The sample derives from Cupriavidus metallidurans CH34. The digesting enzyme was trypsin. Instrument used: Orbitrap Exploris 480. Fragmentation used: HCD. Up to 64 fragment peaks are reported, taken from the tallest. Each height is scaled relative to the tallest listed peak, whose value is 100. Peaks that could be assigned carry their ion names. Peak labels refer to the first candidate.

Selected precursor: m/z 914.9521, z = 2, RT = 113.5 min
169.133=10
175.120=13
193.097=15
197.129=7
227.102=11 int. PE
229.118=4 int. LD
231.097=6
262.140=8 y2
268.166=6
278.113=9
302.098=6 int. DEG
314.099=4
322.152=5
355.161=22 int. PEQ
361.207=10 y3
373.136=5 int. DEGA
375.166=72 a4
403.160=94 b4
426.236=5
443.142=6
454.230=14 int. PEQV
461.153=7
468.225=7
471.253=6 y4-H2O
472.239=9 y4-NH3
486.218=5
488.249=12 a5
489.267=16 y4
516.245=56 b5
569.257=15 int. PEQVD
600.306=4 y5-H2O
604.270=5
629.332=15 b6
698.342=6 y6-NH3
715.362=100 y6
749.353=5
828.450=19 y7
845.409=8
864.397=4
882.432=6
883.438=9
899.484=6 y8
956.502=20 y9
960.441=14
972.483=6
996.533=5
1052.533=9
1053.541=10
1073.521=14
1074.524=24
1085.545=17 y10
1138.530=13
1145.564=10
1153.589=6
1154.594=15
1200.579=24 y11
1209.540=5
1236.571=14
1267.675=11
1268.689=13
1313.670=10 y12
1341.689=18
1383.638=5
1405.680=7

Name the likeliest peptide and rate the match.
- [Gln->pyro-Glu]-QAGYLLDEGALPEQVDK (0.99)

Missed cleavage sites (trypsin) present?
No missed sites.

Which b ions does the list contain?
b4, b5 and b6.

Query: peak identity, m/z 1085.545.
For m/z 1085.545, the assignment is y10: the last 10 residues (EGALPEQVDK), charge 1+.